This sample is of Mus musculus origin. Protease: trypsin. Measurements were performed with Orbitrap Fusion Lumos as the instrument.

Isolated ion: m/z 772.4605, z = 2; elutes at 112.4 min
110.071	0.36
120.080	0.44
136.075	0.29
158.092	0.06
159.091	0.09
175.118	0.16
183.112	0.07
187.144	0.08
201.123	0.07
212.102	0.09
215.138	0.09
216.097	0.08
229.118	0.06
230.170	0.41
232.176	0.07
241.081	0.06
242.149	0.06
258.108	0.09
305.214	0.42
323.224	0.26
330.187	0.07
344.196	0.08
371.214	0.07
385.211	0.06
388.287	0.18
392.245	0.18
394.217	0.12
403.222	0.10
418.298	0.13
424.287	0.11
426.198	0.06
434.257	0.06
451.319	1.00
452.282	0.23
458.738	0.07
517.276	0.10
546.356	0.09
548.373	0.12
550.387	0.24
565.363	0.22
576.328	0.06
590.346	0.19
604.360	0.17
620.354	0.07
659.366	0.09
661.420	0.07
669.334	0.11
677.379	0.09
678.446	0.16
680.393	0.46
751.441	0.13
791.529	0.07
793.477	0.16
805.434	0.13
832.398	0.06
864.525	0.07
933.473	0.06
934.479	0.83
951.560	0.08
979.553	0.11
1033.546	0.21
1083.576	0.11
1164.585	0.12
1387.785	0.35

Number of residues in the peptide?
It contains 7 residues.

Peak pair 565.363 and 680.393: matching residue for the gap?
A residue mass of 115.027, that of aspartate (D), matches the observed gap of 115.030.

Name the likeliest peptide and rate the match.
[+304.2071]-FLDLWNK[+304.2071]
Probability correct: 0.99
Next best: -

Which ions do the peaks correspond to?
451.319 [y1], 751.441 [y3], 864.525 [y4], 452.282 [b1], 565.363 [b2], 680.393 [b3], 793.477 [b4], 979.553 [b5], 424.287 [a1], 951.560 [a5], 120.080 [immonium F], 159.091 [immonium W], 305.214 [whole tag]
Likely also present: [+304.2071]-SPTSQEVMFLTIQVK[+304.2071], 3+, precursor 772.78. Ions: 550.387 [y2], 590.346 [b3], 677.379 [b4], 678.446 [y3], 791.529 [y4], 805.434 [b5], 934.479 [b6], 1033.546 [b7], 1164.585 [b8]